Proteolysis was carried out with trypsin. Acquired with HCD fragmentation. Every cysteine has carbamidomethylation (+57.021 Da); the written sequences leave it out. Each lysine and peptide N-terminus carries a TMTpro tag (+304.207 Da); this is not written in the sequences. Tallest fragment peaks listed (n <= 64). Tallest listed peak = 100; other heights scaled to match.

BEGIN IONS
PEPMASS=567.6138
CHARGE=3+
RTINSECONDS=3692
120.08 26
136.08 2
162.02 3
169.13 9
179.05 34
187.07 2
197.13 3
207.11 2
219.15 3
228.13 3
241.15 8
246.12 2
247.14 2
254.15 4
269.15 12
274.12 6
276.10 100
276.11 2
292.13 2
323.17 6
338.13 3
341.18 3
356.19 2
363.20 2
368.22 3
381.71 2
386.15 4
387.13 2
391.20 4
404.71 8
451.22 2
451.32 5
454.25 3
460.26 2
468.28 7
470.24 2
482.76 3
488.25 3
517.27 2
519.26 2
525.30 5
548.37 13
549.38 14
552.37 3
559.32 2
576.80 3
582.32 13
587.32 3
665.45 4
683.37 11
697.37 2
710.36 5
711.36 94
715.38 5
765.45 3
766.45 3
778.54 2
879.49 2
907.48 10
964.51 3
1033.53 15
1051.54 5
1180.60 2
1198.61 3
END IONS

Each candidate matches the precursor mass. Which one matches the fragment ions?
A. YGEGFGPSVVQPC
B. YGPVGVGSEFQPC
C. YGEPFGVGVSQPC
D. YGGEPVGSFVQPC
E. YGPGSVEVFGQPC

Answer: D
Number of matched b and y ions: 6 for A, 4 for B, 4 for C, 10 for D and 4 for E.

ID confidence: secure, 99%
Annotated peaks: imm F at 120.08; imm Y at 136.08; int. PV-CO at 169.13; y1 at 179.05; int. GE at 187.07; int. PV at 197.13; int. FV-CO at 219.15; int. VQ at 228.13; int. FV at 247.14; int. PVG at 254.15; int. GSF-H2O at 274.12; y2 at 276.10; int. GSF at 292.13; int. PVGS at 341.18; y3-H2O at 386.15; y3-NH3 at 387.13; int. VGSF at 391.20; b1 at 468.28; int. PVGSF at 488.25; b2 at 525.30; b3 at 582.32; int. PVGSFV at 587.32; a4 at 683.37; b4 at 711.36; a6 at 879.49; b6 at 907.48; b7 at 964.51; b8-H2O at 1033.53; b8 at 1051.54; b9-H2O at 1180.60; b9 at 1198.61